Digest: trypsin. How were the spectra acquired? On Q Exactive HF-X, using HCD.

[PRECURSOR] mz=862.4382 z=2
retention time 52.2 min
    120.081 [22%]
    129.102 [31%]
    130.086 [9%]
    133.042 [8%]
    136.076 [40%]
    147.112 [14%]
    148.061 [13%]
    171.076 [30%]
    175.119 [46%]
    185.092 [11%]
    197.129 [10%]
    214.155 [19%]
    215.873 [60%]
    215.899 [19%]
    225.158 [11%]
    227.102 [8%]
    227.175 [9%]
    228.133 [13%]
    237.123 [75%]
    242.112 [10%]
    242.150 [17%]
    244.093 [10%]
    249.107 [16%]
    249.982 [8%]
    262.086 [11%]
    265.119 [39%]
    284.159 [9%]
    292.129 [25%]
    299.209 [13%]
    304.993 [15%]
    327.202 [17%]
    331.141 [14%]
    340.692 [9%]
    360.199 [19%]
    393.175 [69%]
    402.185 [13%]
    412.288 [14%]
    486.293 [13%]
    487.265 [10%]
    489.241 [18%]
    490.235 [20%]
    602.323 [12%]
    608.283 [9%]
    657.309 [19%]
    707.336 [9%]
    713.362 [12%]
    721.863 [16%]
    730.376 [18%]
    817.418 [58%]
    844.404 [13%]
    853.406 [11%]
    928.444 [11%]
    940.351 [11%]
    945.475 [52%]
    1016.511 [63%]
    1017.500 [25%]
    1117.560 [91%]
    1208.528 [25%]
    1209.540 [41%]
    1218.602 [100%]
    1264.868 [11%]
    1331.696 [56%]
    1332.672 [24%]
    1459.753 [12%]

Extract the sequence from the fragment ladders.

Precursor m/z 862.4382 at 2+ works out to 1722.862 Da neutral mass.

y ladder, read from the C-terminal end, beginning with water plus a proton (19.018):
y1 175.119: +156.101 = R
y3 360.199: +185.080 = tentatively A + N, or G + Q, order unknown
y4 489.241: +129.042 = E
y5 602.323: +113.082 = L/I
y6 730.376: +128.053 = Q
y7 817.418: +87.042 = S
y8 945.475: +128.057 = Q
y9 1016.511: +71.036 = A
y10 1117.560: +101.049 = T
y11 1218.602: +101.042 = T
y12 1331.696: +113.094 = L/I
y13 1459.753: +128.057 = Q
Remaining mass between the last y ion and MH+: 264.12 = tentatively T + Y, order unknown

Reading from the N-terminal end, the b series starts at a proton (1.007):
b2 265.119: +264.112 = tentatively T + Y, order unknown
b3 393.175: +128.056 = Q

Partial sequence: {264.112}QLTTAQSQLE{185.080}R. Each L may be isoleucine.

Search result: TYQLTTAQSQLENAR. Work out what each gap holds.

Gap 264.112 -> TY (264.111)
Gap 185.080 -> NA (185.080)
Peptide mass: 1722.854 Da (calculated).

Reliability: 99%
Identified fragments:
| m/z | ion |
|---|---|
| 1218.602 | y11+ |
| 1117.560 | y10+ |
| 237.123 | a2+ |
| 393.175 | b3+ |
| 1016.511 | y9+ |
| 817.418 | y7+ |
| 1331.696 | y12+ |
| 945.475 | y8+ |
| 175.119 | y1+ |
| 136.076 | immonium Y |
| 265.119 | b2+ |
| 292.129 | YQ internal |
| 360.199 | y3+ |
| 214.155 | QL-CO internal |
| 489.241 | y4+ |
| 730.376 | y6+ |
| 242.150 | QL internal |
| 721.863 | y13-NH3++ |
| 602.323 | y5+ |
| 1459.753 | y13+ |
| 713.362 | y6-NH3+ |
| 928.444 | y8-NH3+ |
| 244.093 | EN internal |